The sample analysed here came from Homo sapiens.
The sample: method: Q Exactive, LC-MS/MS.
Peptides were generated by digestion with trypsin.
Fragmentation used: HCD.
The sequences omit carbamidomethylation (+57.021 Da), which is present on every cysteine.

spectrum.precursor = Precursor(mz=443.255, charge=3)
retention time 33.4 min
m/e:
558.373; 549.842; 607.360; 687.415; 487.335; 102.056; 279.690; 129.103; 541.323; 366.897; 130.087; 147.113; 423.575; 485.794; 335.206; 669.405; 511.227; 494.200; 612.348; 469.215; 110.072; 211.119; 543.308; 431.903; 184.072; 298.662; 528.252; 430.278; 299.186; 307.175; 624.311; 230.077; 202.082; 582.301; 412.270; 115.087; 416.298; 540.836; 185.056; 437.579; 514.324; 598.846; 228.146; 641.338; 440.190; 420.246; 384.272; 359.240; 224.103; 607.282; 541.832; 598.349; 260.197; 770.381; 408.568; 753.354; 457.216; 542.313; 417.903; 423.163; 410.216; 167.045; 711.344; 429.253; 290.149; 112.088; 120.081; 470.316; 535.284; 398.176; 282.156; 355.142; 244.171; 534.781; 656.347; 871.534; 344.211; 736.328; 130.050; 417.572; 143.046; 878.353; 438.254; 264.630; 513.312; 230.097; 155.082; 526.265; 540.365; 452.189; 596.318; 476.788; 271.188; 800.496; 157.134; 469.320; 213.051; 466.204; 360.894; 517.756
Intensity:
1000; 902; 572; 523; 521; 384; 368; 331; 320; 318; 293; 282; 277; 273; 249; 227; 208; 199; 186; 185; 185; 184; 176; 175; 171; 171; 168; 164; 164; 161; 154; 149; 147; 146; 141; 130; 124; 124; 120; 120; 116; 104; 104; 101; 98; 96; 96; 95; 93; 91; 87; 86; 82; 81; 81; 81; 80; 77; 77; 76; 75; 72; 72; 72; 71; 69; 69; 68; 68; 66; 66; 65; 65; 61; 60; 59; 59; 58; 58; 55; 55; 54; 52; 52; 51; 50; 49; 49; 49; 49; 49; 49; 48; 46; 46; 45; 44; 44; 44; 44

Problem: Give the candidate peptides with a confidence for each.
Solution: NDARALEAARIK, probability 0.99

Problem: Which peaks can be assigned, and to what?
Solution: 147.113 [y1], 260.197 [y2], 416.298 [y3], 487.335 [y4], 244.171 [y4²⁺], 558.373 [y5], 279.690 [y5²⁺], 687.415 [y6], 344.211 [y6²⁺], 800.496 [y7], 871.534 [y8], 514.324 [y9²⁺], 549.842 [y10²⁺], 366.897 [y10³⁺], 607.360 [y11²⁺], 230.077 [b2], 457.216 [b4], 528.252 [b5], 264.630 [b5²⁺], 641.338 [b6], 770.381 [b7], 534.781 [b10²⁺], 129.103 [y1-H2O], 130.087 [y1-NH3], 669.405 [y6-H2O], 335.206 [y6-H2O²⁺], 540.836 [y10-H2O²⁺], 541.323 [y10-NH3²⁺], 598.349 [y11-H2O²⁺], 598.846 [y11-NH3²⁺], 213.051 [b2-NH3], 440.190 [b4-NH3], 511.227 [b5-NH3], 624.311 [b6-NH3], 753.354 [b7-NH3], 526.265 [b10-NH3²⁺], 202.082 [a2], 437.579 [parent-NH3³⁺], 228.146 [int(AR)], 412.270 [int(ARAL)], 102.056 [imm E], 112.088 [imm R-NH3], 535.284 [b10²⁺+i]